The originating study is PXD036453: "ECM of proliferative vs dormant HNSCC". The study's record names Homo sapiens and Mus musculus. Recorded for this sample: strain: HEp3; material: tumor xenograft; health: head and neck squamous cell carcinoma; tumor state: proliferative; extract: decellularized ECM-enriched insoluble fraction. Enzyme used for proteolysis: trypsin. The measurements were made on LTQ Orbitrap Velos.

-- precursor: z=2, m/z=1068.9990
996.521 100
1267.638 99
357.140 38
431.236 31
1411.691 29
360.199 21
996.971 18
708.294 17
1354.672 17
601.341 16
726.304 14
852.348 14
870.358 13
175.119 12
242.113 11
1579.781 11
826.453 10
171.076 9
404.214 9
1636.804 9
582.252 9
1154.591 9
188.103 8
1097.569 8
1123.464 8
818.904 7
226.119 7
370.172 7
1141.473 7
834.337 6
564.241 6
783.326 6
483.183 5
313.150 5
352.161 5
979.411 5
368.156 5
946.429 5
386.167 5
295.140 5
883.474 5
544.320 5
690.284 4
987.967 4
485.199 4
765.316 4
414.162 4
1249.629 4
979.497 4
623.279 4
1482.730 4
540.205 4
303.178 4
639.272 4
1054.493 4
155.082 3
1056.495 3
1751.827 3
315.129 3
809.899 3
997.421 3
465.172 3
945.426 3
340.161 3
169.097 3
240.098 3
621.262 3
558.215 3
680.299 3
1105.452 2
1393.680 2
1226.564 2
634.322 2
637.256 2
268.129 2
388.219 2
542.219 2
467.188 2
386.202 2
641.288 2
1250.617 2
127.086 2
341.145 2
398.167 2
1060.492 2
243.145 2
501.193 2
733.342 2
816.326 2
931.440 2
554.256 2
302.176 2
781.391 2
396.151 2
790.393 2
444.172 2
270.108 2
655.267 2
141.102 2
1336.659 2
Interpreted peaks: y1 +R = 175.119, y2 +Q = 303.178, y3 +G = 360.199, y4 +A = 431.236, y5 +I = 544.320, y6 +G = 601.341, y8 +PQ = 826.453, y9 +G = 883.474, y10 +P(+15.99) = 996.521, y11 +T = 1097.569, y12 +G = 1154.591, y13 +P(+15.99) = 1267.638, y13^2 = 634.322, y14 +S = 1354.672, y15 +G = 1411.691, y16 +A = 1482.730, y17 +P = 1579.781, y17^2 = 790.393, y18 +G = 1636.804, y18^2 = 818.904, y19 +D = 1751.827, y22^2 +P(+15.99)GA = 996.971, b4 = 315.129, b5 +A = 386.167, b6 +D = 501.193, b7 +G = 558.215, b8 +P = 655.267, b9 +A = 726.304, b10 +G = 783.326, b11 +S = 870.358, b14 +P(+15.99)GT = 1141.473, y10-NH3 = 979.497, y13-H2O = 1249.629, y13-NH3 = 1250.617, y14-H2O = 1336.659, y15-H2O = 1393.680, y17-H2O^2 = 781.391, y18-H2O^2 = 809.899, y21-H2O^2 = 931.440, y22-H2O^2 = 987.967, b3-H2O = 240.098, b5-H2O = 368.156, b6-H2O = 483.183, b7-H2O = 540.205, b8-H2O = 637.256, b9-H2O = 708.294, b10-H2O = 765.316, b11-H2O = 852.348, b14-H2O = 1123.464, prec-NH3^2 = 1060.492, GP-CO internal = 127.086, PA-CO internal = 141.102, GP internal = 155.082, PA internal = 169.097, P(+15.99)G internal = 171.076, PQ internal = 226.119, P(+15.99)GA internal = 242.113, P(+15.99)GP internal = 268.129, DGP internal = 270.108, PAGS internal = 313.150, GPQG internal = 340.161, ADGP internal = 341.145, P(+15.99)GAD internal = 357.140, P(+15.99)GADG internal = 414.162
Suggested sequence: GSP(+15.99)GADGPAGSP(+15.99)GTP(+15.99)GPQGIAGQR, fair